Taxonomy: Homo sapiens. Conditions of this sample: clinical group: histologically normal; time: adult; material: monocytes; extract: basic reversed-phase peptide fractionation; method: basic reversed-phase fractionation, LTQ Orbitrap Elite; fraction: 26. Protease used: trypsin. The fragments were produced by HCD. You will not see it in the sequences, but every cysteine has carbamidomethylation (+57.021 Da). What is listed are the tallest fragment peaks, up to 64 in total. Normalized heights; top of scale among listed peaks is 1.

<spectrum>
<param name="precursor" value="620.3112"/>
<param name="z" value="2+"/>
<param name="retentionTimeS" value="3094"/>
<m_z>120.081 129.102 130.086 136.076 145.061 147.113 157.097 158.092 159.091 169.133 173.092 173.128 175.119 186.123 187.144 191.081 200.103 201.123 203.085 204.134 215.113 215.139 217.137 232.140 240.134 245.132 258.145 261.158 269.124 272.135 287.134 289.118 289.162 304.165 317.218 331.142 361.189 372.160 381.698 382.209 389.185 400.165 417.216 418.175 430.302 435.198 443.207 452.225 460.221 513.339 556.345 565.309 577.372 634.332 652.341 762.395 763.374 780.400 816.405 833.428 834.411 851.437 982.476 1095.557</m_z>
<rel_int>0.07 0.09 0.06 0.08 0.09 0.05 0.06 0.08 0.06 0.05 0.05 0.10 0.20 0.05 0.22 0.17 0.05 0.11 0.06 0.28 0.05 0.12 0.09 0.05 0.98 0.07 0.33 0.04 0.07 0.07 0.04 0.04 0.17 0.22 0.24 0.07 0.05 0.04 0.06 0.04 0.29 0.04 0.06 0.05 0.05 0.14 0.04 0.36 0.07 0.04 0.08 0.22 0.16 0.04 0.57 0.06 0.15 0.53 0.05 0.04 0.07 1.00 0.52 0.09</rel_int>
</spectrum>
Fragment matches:
175.119: y1 +R
232.140: y2 +G
289.162: y3 +G
452.225: y4 +Y
565.309: y5 +I
652.341: y6 +S
780.400: y7 +Q
851.437: y8 +A
982.476: y9 +M
1095.557: y10 +L
145.061: b1 +(+43.01)-T
258.145: b2 +L
389.185: b3 +M
460.221: b4 +A
158.092: y1-NH3
215.113: y2-NH3
272.135: y3-NH3
435.198: y4-NH3
634.332: y6-H2O
762.395: y7-H2O
763.374: y7-NH3
381.698: y7-H2O++
833.428: y8-H2O
834.411: y8-NH3
417.216: y8-H2O++
240.134: b2-H2O
361.189: a3
173.128: internal SI-CO
200.103: internal AQ
201.123: internal SI
203.085: internal MA
217.137: internal LM-CO
245.132: internal LM
269.124: internal AQS-H2O
287.134: internal AQS
331.142: internal MAQ
418.175: internal MAQS
136.076: imm(Y)
Plausible peptides: {"(+43.01)-TLMAQSIYGGR": "very strong, 99%"}
Chemical formula: C52H86N16O17S; Calculated mass: 1238.6078 Da; Precursor error: +0.1 ppm; Share of listed intensity explained: 75%; Cleavages seen: 10 of 10; Measured neutral mass: 1238.608 Da; Order not shown by the fragments: none